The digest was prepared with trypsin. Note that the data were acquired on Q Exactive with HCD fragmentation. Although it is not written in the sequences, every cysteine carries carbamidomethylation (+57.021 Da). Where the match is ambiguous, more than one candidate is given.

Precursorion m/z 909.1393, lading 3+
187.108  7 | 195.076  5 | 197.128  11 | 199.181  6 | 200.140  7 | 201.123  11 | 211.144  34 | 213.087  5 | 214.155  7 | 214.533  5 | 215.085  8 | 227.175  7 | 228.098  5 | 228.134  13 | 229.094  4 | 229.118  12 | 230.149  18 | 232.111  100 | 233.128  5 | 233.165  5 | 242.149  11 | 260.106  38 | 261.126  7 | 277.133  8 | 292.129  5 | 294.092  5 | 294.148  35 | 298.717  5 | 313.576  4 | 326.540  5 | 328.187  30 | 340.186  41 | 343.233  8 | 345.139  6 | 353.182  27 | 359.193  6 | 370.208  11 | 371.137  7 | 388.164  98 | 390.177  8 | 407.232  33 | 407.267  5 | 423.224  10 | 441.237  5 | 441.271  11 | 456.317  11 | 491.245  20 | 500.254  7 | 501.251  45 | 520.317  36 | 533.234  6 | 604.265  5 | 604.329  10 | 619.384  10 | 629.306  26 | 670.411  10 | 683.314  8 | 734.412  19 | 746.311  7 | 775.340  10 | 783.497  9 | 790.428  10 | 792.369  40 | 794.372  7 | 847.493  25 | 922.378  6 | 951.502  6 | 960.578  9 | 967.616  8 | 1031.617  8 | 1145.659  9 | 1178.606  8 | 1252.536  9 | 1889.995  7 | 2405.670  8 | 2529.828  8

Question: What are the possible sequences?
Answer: CVQIQYPIETGSGFNALIDVLLM[+15.9949]K
Match probability: 99%
Could also be: none found

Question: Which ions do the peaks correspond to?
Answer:
294.148  y2
407.232  y3
520.317  y4
619.384  y5
734.412  y6
847.493  y7
960.578  y8
1031.617  y9
1145.659  y10
260.106  b2
388.164  b3
501.251  b4
629.306  b5
792.369  b6
230.149  y2-CH4SO
343.233  y3-CH4SO
456.317  y4-CH4SO
670.411  y6-CH4SO
359.193  y6-NH3^2
783.497  y7-CH4SO
967.616  y9-CH4SO
371.137  b3-NH3
775.340  b6-NH3
232.111  a2
199.181  int. LI-CO
200.140  int. VQ-CO
201.123  int. ID-CO
211.144  int. PI
214.155  int. QI-CO
227.175  int. LI
228.134  int. VQ
229.118  int. ID
242.149  int. QI
261.126  int. LM[+15.9949]
292.129  int. QY
328.187  int. IDV
340.186  int. PIE
370.208  int. QIQ
390.177  int. GFNA
441.237  int. PIET
441.271  int. LIDV